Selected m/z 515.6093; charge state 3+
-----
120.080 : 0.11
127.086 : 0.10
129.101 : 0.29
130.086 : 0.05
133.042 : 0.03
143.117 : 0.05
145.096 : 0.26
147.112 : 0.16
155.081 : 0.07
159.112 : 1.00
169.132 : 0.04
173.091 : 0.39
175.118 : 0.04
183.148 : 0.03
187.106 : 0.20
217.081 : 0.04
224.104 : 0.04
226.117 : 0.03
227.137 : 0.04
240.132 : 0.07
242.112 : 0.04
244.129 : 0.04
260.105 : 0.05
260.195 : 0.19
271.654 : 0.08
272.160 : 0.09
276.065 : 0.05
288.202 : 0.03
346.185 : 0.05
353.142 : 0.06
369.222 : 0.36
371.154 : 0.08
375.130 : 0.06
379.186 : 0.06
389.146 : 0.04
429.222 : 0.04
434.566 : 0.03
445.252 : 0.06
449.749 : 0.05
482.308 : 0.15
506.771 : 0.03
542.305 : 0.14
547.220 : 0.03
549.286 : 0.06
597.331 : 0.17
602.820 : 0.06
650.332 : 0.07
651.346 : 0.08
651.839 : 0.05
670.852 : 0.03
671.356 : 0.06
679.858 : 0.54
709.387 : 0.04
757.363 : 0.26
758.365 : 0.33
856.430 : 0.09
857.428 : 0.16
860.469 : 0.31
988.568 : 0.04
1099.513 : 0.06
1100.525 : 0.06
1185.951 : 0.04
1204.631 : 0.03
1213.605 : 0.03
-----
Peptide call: SVGPSEKPITSSDLK
Probability: 0.99
Lower-ranked matches: none found
Mods: none | Chemical formula: C66H113N17O25 | Monoisotopic mass: 1543.8094 Da | Mass error: -2.1 ppm | Intensity explained: 45% | Backbone bonds with an ion: 9 of 14 | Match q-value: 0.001 | Species: Caenorhabditis elegans | Measured neutral mass: 1543.806 Da | Stretches of unproven order: S1-V2, S5-E6, P8-I9, S11-D13
Matched peaks: 129.101: y1-H2O+, 130.086: y1-NH3+, 147.112: y1+, 159.112: a2+, 187.106: b2+, 224.104: internal GPS-H2O, 226.117: b3-H2O+, 242.112: internal GPS, 244.129: b3+, 260.195: y2+, 371.154: internal GPSE, 434.566: y12+++, 549.286: y5+, 602.820: y11++, 650.332: y6+, 651.346: y12++, 670.852: y13-H2O++, 679.858: y13++, 860.469: y8+, 988.568: y9+, 1204.631: y11+

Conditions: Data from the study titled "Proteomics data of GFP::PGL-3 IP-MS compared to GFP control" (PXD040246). Sample from Caenorhabditis elegans. Experimental condition: material: embryos; treatment: heat stress (26 °C); extract: GFP-Trap immunoprecipitation. The proteins were cleaved with trypsin. Spectra were recorded on Orbitrap Exploris 480 using HCD fragmentation.